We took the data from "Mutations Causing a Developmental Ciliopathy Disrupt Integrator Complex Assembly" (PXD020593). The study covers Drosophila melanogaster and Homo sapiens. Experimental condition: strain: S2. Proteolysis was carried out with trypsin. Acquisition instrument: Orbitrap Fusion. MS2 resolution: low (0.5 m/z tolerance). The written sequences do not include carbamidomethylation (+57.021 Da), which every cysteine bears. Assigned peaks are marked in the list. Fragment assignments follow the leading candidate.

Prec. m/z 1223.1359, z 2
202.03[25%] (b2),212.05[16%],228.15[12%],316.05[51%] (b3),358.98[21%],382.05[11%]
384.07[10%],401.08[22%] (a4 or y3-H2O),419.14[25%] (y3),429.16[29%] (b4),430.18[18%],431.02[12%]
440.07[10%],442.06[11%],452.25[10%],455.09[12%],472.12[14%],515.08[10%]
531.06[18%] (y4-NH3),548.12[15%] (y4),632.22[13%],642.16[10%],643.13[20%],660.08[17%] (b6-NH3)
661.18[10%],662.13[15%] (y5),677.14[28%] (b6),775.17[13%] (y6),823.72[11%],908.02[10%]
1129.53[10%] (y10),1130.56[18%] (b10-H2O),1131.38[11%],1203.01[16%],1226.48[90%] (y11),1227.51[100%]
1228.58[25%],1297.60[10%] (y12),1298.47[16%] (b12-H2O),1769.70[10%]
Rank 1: SNNIFTPNFLAPPSGIINEPFR
Estimated confidence: almost certain
Alternative assignments: none found
Elemental formula: C113H169N29O32; Calculated monoisotopic mass: 2444.2488 Da; Mass error: +3.4 ppm; Intensity explained: 50%; Cleavages seen: 11 of 21; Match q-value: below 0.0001; Measured neutral mass: 2444.257 Da